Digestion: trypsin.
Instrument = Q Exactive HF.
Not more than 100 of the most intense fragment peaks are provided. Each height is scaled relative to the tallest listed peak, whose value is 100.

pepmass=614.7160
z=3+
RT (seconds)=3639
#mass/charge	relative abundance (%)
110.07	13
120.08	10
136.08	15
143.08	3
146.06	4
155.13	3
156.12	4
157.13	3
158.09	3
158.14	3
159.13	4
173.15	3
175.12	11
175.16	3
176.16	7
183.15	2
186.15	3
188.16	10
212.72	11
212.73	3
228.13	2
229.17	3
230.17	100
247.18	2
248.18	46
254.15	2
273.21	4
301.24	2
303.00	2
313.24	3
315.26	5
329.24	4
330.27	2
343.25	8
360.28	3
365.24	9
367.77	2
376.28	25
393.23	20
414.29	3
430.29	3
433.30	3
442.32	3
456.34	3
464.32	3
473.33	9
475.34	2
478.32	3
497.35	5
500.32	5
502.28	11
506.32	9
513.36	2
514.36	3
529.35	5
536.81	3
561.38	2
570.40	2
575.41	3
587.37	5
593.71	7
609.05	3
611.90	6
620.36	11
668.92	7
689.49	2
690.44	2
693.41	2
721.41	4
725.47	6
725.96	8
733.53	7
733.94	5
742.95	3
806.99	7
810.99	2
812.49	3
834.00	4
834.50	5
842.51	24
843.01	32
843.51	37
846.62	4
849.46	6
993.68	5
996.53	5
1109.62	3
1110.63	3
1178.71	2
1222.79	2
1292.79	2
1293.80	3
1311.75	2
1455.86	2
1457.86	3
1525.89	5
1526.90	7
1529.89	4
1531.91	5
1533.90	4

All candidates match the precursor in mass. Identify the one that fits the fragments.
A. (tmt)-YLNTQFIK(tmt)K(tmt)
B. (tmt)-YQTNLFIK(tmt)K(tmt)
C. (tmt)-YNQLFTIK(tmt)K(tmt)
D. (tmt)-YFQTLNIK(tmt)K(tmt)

A, i.e. (tmt)-YLNTQFIK(tmt)K(tmt).

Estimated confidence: almost certain
Peaks accounted for:
y1	376.28
y2	733.53
y3	846.62
y4	993.68
y4²⁺	497.35
y5²⁺	561.38
y6	1222.79
y6²⁺	611.90
y7²⁺	668.92
y8²⁺	725.47
b1	393.23
b2	506.32
b3	620.36
b4	721.41
b5	849.46
b6	996.53
b7	1109.62
b8²⁺	733.94
a1	365.24
a2	478.32
a4	693.41
p-NH3³⁺	609.05
imm. F	120.08
imm. Y	136.08
whole tag	230.17
y8²⁺ 13C	725.96
b7 13C	1110.63